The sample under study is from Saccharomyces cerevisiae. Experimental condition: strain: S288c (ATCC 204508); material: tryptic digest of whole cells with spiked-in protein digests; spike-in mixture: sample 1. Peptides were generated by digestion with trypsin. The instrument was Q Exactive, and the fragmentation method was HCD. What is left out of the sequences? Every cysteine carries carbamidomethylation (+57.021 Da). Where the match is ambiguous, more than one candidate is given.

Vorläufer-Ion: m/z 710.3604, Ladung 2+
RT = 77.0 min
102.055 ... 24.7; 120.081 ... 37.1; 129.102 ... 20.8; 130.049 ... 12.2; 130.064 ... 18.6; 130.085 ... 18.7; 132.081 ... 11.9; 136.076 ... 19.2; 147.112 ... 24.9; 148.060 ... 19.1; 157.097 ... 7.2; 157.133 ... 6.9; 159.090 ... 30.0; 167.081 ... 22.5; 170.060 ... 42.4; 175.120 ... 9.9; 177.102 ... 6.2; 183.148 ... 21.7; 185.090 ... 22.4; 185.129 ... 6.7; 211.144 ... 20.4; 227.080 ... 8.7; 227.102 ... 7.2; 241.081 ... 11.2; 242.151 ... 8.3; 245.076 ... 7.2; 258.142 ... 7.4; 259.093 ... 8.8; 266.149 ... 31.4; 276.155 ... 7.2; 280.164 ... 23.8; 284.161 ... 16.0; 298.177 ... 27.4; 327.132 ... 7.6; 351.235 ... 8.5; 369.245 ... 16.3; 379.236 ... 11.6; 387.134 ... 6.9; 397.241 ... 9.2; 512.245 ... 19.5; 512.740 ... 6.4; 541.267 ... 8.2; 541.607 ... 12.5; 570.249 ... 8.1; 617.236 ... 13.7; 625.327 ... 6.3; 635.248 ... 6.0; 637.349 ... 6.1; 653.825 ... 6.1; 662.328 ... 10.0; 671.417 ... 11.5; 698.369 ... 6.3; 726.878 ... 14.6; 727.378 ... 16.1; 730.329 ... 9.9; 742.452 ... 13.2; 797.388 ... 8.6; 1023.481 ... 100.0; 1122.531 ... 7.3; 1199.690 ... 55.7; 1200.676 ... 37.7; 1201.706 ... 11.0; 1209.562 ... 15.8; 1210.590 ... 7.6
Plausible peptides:
* LPSVPECFTIEK	very strong, 99%
PTMs: only the fixed ones
Theoretical neutral mass: 1418.7116 Da
Share of listed intensity explained: 46%
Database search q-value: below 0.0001
Protein's organism: Saccharomyces cerevisiae
Measured neutral mass: 1418.706 Da
Order not fixed by the main ion series: P5-E6, F8-I10
Fragment matches: y1 = 147.112, y2 = 276.155, y5 = 637.349, y6 = 797.388, y8 = 1023.481, y8 2+ = 512.245, y9 = 1122.531, y10 = 1209.562, y11 2+ = 653.825, b2 = 211.144, b3 = 298.177, b4 = 397.241, y1-H2O = 129.102, y1-NH3 = 130.085, y2-H2O = 258.142, b3-H2O = 280.164, b4-H2O = 379.236, a2 = 183.148, int(PSV-H2O) = 266.149, int(PSV) = 284.161, int(PEC) = 387.134, int(PECFT) = 635.248, imm(E) = 102.055, imm(F) = 120.081